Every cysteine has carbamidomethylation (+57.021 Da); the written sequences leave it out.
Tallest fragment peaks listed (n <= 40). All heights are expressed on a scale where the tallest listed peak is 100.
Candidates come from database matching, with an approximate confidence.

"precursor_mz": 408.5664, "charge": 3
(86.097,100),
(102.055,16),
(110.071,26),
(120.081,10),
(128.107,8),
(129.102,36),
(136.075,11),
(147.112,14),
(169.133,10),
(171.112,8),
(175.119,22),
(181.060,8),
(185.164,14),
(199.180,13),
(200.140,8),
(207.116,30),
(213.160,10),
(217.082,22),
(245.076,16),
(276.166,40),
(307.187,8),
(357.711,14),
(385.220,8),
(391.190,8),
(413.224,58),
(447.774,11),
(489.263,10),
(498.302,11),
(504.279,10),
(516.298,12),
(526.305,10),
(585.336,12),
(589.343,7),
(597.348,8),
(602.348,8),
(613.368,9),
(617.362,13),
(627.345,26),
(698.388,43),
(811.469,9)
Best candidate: DRILEAIHTR - 99%
Modifications: none
Formula: C52H90N18O16
Calculated monoisotopic mass: 1222.6782 Da
Mass error: -0.7 ppm
Cleavages seen: 7 of 9
Matched peaks: 175.119 y1, 276.166 y2, 413.224 y3, 207.116 y3 2+, 526.305 y4, 597.348 y5, 385.220 b3, 498.302 b4, 627.345 b5, 698.388 b6, 811.469 b7, 86.097 Imm-L/I, 102.055 Imm-E, 110.071 Imm-H

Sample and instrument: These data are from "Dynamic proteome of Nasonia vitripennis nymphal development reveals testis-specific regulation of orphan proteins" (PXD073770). The material is from Nasonia vitripennis. Enzyme: trypsin. Spectrometer: Q Exactive HF.